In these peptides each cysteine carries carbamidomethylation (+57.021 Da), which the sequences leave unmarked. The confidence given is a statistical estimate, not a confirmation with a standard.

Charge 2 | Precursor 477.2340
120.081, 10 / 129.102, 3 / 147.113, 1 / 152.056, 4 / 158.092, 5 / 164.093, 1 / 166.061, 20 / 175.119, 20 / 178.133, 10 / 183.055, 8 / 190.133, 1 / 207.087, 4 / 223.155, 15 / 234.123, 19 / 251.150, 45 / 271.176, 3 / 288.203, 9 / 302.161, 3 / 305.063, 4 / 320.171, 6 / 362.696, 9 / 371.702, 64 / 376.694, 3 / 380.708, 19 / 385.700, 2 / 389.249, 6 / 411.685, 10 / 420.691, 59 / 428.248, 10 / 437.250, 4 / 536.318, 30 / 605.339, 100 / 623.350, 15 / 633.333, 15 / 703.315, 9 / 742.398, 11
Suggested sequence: LHS[+79.9663]FTLR, probability 50%; else LHS[+79.9663]FTIR, probability 50%
Precursor neutral mass: 952.453 Da
Peaks accounted for (top candidate): 175.119 [y1], 288.203 [y2], 389.249 [y3], 536.318 [y4], 703.315 [y5], 420.691 [y6++], 251.150 [b2], 158.092 [y1-NH3], 271.176 [y2-NH3], 605.339 [y5-H3PO4], 742.398 [y6-H3PO4], 371.702 [y6-H3PO4++], 411.685 [y6-H2O++], 320.171 [b3-H3PO4], 234.123 [b4-H3PO4++], 223.155 [a2], 428.248 [p-H3PO4++], 305.063 [int(HS[+79.9663])], 120.081 [imm F]

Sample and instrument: Taxon: Homo sapiens. Sample conditions: material: cancer cell line. Proteins were cut into peptides with trypsin. Instrument for these spectra: Q Exactive Plus.